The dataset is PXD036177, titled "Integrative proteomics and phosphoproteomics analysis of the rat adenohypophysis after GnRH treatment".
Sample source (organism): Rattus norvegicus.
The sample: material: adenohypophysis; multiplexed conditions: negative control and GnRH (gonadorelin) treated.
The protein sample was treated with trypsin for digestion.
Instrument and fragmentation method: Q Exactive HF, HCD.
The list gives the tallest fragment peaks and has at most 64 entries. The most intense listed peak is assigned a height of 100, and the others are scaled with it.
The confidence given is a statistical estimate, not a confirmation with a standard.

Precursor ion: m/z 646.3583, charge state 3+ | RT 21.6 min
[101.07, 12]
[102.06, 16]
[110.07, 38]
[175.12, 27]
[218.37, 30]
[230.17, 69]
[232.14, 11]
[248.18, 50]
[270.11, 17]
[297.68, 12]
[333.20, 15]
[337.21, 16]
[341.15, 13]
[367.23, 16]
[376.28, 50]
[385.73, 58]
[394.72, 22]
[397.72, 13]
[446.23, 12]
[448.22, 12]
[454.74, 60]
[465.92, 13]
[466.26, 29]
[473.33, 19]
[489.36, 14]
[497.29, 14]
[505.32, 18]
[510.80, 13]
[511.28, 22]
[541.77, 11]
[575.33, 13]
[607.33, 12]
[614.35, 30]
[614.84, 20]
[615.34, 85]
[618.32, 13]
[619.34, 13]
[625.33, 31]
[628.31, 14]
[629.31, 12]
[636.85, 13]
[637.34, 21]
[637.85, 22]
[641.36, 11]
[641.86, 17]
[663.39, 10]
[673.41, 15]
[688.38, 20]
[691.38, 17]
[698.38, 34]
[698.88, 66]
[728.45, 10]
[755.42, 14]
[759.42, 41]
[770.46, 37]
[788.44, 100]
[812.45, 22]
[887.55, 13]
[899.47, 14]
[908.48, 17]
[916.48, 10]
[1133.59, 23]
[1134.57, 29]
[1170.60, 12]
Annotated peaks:
y1 +K[TMT6plex]	376.28
y2 +Q[Deamidated]	505.32
y4 +GE	691.38
y5 +P	788.44
y5++	394.72
b3++ +[TMT6plex]-IHN	297.68
b4++ +A	333.20
b5++ +E	397.72
b6 +N	908.48
b6++	454.74
b7++ +I	511.28
y6-NH3	899.47
b6-NH3++	446.23
immonium Q	101.07
immonium E	102.06
immonium H	110.07
tag ion	230.17
Call: [TMT6plex]-IHNAENIQPGEQ[Deamidated]K[TMT6plex]
How sure: 98%
Theoretical neutral mass: 1936.0420 Da; Matched intensity: 33%; Precursor neutral mass: 1936.053 Da